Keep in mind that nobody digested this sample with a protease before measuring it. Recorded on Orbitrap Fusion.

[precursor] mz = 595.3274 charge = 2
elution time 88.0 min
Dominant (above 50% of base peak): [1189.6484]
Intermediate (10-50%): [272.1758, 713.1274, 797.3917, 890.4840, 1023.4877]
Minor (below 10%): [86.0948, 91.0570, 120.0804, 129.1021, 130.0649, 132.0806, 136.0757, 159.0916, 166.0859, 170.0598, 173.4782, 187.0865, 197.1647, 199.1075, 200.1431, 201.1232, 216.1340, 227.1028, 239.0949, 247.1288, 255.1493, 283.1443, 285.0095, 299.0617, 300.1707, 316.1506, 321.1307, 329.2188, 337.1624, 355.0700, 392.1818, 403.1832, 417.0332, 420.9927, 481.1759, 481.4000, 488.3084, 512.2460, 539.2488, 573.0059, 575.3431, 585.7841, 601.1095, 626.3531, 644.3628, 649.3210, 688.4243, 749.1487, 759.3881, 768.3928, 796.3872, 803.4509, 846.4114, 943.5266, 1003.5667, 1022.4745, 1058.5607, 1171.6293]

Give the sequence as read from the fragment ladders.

Precursor m/z 595.3274, charge 2+, neutral mass 1188.640 Da.

We read the y series from the C-terminus, starting from water plus a proton (19.018):
y2 247.1288: +228.1110 = possibly D + L/I, or E + V, or M + P
y4 488.3084: +241.1796 = possibly K + L/I
y5 575.3431: +87.0347 = S
y6 688.4243: +113.0812 = L/I
y7 803.4509: +115.0266 = D
y8 890.4840: +87.0331 = S
y9 1003.5667: +113.0827 = L/I
What remains between the final y ion and the whole peptide (MH+)? 186.08 = W

b ladder as read from the N-terminus, with a proton (1.007) as the base:
b2 300.1707: +299.1634 = possibly L/I + W
b 943.5266: +643.3559 = a stretch that the mass alone does not identify
b 1058.5607: +115.0341 = D
Beyond the last b ion, up to the whole peptide (MH+, less water): 113.08 = L/I

Putting the steps together: WLSDLS[241.1796 Da]DL. This is not a full sequence. L is written for L/I.

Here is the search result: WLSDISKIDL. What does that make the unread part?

241.1796: KI, 241.179 by calculation
The peptide's calculated mass is 1188.639 Da.

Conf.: very strong, 99%
Labelled peaks:
- p+, 1189.65
- y8+, 890.48
- a2+, 272.18
- b9+, 1058.56
- imm. W, 159.09
- b2+, 300.17
- imm. L/I, 86.09
- y5+, 575.34
- int. LSD, 316.15
- y7+, 803.45
- b8+, 943.53
- y9+, 1003.57
- y2+, 247.13
- y6+, 688.42
- int. SDIS, 403.18
- y4+, 488.31
- int. ISK, 329.22
Likely interfering peptide: KIEDYFPEF, 2+, precursor 594.29. Ions: y1+ 166.09, y3+ 392.18, y4+ 539.25, b5+ 649.32, b6+ 796.39